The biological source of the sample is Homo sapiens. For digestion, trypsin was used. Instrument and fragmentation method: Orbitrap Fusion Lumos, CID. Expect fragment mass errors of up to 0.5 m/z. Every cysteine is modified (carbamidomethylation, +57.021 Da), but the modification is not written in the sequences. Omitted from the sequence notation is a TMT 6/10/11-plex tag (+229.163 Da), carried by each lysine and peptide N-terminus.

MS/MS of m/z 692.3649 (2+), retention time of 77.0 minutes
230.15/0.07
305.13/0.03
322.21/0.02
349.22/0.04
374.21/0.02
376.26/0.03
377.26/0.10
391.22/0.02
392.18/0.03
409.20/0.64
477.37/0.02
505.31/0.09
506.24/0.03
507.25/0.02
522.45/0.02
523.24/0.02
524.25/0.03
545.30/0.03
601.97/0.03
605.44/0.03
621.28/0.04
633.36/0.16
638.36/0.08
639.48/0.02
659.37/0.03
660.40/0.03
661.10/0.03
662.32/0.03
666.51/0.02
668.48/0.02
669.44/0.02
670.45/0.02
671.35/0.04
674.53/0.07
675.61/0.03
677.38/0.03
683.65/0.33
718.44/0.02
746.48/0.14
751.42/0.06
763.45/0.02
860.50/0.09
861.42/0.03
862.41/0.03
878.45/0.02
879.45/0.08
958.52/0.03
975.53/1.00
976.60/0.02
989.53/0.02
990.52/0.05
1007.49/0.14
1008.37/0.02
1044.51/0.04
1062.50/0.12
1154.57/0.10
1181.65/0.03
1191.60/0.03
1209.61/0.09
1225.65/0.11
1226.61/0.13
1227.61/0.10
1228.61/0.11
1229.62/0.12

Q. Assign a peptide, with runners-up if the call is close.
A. FQQINDSFR
Confidence in the match: high

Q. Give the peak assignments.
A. [(305.13, "y2-17"), (322.21, "y2"), (349.22, "a1"), (376.26, "y6^2"), (377.26, "b1"), (391.22, "y3-18"), (392.18, "y3-17"), (409.20, "y3"), (477.37, "a2"), (505.31, "b2"), (524.25, "y4"), (605.44, "a3"), (621.28, "y5-17"), (633.36, "b3"), (638.36, "y5"), (639.48, "y5+i"), (683.65, "precursor-18^2"), (718.44, "a4"), (746.48, "b4"), (751.42, "y6"), (860.50, "b5"), (879.45, "y7"), (958.52, "b6-17"), (975.53, "b6"), (976.60, "b6+i"), (989.53, "y8-18"), (990.52, "y8-17"), (1007.49, "y8"), (1008.37, "y8+i"), (1044.51, "b7-18"), (1062.50, "b7"), (1181.65, "a8"), (1191.60, "b8-18"), (1209.61, "b8")]

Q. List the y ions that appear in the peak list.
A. y2, y3, y4, y5, y6, y7 and y8.